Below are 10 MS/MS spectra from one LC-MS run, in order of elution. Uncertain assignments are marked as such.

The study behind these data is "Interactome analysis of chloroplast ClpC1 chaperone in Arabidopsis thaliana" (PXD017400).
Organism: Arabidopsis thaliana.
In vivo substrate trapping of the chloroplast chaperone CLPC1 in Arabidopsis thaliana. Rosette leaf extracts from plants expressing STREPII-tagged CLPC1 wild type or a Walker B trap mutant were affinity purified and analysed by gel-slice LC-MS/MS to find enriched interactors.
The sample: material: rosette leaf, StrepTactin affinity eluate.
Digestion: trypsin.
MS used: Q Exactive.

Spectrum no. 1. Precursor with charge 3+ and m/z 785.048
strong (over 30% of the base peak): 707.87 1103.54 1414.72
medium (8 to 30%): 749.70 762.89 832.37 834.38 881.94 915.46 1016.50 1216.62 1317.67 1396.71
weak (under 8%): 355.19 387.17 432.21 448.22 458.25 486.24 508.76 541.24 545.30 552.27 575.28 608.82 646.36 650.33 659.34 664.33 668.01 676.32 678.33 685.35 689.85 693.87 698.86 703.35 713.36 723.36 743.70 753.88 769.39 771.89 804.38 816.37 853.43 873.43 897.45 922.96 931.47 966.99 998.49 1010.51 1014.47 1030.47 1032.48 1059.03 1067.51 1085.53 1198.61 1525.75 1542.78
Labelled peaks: no assignments
First choice: unidentified

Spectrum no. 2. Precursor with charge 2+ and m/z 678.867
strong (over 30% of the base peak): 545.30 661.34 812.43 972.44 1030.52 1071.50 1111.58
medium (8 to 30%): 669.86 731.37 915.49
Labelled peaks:
| m/z | ion |
|---|---|
| 545.30 | y5 |
| 731.37 | y7 +AD |
| 915.49 | y9 +AI |
| 1030.52 | y10 +D |
| 812.43 | b8 |
| 1111.58 | b11 +GIE |
| 669.86 | parent-H2O²⁺ |
First choice: GLRDAIADGIEAR
Conf.: 0.90
Mods: none | Elemental formula: C56H97N19O20 | Calculated mass: 1355.7157 Da | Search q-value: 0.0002

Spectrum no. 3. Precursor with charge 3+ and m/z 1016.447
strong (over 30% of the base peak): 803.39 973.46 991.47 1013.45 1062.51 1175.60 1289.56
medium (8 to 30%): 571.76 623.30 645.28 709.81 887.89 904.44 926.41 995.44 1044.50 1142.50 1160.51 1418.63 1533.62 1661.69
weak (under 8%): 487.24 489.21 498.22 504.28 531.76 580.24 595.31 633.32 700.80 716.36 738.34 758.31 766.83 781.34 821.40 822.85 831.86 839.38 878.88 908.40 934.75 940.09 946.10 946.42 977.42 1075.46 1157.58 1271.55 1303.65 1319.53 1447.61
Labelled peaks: no assignments
First choice: unidentified

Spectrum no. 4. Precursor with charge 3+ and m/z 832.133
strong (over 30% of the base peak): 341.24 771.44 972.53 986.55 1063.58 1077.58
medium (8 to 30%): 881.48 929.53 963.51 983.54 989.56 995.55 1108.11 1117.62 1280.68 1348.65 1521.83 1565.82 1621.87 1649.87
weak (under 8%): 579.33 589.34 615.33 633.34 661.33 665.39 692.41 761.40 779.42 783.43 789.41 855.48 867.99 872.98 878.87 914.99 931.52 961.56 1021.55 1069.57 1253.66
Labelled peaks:
| m/z | ion |
|---|---|
| 929.53 | y9 |
| 665.39 | y12²⁺ +PFR |
| 931.52 | y16²⁺ |
| 995.55 | y17²⁺ +Q |
| 1108.11 | y19²⁺ +PK |
| 771.44 | y20³⁺ +P |
| 633.34 | b6 |
| 761.40 | b7 +Q |
| 1565.82 | b13 |
| 783.43 | b13²⁺ |
| 972.53 | b17²⁺ |
| 1077.58 | b19²⁺ +PI |
| 986.55 | y17-H2O²⁺ |
| 615.33 | b6-H2O |
| 963.51 | b17-H2O²⁺ |
| 579.33 | internal PPKQQ |
| 692.41 | internal PPKQQL |
First choice: [Gln->pyro-Glu]-QAPPKQQLYQPFRPPPSPIPPK
Conf.: 0.90
Mods: cyclisation to pyroglutamate on the N-terminus | Elemental formula: C119H180N30O29 | Calculated mass: 2493.3532 Da | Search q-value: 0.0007

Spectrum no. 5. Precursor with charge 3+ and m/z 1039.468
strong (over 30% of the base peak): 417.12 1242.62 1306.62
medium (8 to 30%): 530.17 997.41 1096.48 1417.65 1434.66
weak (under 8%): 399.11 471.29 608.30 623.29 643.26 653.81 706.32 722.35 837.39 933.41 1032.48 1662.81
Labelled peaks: no assignments
First choice: unassigned

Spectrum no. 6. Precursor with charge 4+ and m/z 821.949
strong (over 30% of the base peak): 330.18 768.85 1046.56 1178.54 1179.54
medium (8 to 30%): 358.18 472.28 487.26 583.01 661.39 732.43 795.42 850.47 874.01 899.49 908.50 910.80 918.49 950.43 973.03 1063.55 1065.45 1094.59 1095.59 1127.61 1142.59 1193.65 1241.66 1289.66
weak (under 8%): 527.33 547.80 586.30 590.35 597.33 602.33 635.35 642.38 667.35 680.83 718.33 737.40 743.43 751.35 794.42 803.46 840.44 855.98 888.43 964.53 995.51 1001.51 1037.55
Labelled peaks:
| m/z | ion |
|---|---|
| 590.35 | y5 |
| 661.39 | y6 +A |
| 732.43 | y7 +A |
| 803.46 | y8 +A |
| 918.49 | y9 +D |
| 855.98 | y16²⁺ |
| 899.49 | y17²⁺ +S |
| 973.03 | y18²⁺ +F |
| 1046.56 | y19²⁺ +F |
| 527.33 | b5 |
| 850.47 | b8 +PPE |
| 1094.59 | b10 +PF |
| 547.80 | b10²⁺ |
| 1193.65 | b11 +V |
| 597.33 | b11²⁺ |
| 1127.61 | b20²⁺ |
| 1241.66 | b22²⁺ +LD |
| 472.28 | y4-NH3 |
| 1142.59 | y11-H2O |
| 964.53 | y18-NH3²⁺ |
| 1037.55 | y19-H2O²⁺ |
| 1095.59 | parent³⁺ |
| 667.35 | internal PPEPFV |
First choice: KPTVTPPEPFVFFSPRPVTELDAAATTLQK
Conf.: 0.90
Mods: none | Elemental formula: C153H238N36O44 | Calculated mass: 3283.7493 Da | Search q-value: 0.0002

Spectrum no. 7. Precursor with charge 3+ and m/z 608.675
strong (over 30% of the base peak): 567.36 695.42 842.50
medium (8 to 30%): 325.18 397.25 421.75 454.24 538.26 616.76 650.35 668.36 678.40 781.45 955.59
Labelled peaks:
| m/z | ion |
|---|---|
| 397.25 | y3 +IHK |
| 567.36 | y5 +GL |
| 695.42 | y6 +Q |
| 842.50 | y7 +F |
| 421.75 | y7²⁺ |
| 955.59 | y8 +I |
| 678.40 | y6-NH3 |
| 668.36 | internal PNLETL |
First choice: NSPNLETLIFQGLIHK
Conf.: 0.90
Mods: none | Elemental formula: C83H134N22O24 | Calculated mass: 1822.9941 Da | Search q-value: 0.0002

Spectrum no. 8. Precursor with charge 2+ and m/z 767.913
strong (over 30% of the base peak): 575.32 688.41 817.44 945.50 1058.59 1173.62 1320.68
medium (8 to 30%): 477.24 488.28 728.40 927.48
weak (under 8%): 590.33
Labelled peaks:
| m/z | ion |
|---|---|
| 488.28 | y4 |
| 575.32 | y5 +S |
| 688.41 | y6 +I |
| 817.44 | y7 +E |
| 945.50 | y8 +Q |
| 1058.59 | y9 +L |
| 1173.62 | y10 +D |
| 1320.68 | y11 +F |
| 477.24 | b4 |
| 590.33 | b5 +L |
First choice: TLFDLQEISAEIR
Conf.: 0.99
Mods: none | Elemental formula: C68H111N17O23 | Calculated mass: 1533.8039 Da | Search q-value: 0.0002

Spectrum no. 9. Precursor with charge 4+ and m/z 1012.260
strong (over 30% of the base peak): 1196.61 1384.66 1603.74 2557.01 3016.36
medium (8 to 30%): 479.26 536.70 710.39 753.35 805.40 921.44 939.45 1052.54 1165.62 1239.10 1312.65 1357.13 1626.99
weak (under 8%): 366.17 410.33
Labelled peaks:
| m/z | ion |
|---|---|
| 1196.61 | y10 |
| 1603.74 | y13 +EYD |
| 1239.10 | y20²⁺ |
| 1312.65 | y21²⁺ +F |
| 1384.66 | y23²⁺ +GS |
| 939.45 | b11 |
| 1052.54 | b12 +I |
| 1165.62 | b13 +I |
| 753.35 | b9-H2O |
| 921.44 | b11-H2O |
First choice: TVNPSGGTGPAIILGSFQQQNYLVEYDLENDRFGFAK
Conf.: 0.60

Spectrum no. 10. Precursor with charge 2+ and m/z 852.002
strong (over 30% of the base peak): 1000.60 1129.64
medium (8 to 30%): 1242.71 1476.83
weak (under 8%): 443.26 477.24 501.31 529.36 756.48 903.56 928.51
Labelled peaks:
| m/z | ion |
|---|---|
| 756.48 | y8 |
| 903.56 | y9 +F |
| 1000.60 | y10 +P |
| 1129.64 | y11 +E |
| 1242.71 | y12 +L |
| 1476.83 | y14 +SF |
| 443.26 | b4-H2O |
First choice: LISFLEPFGGIGIIAR
Conf.: 0.90
Mods: none | Elemental formula: C82H131N19O20 | Calculated mass: 1701.9818 Da | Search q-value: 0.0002 | Protein match: Transcription termination factor MTERF8, chloroplastic (MTERF8, Q9FK23)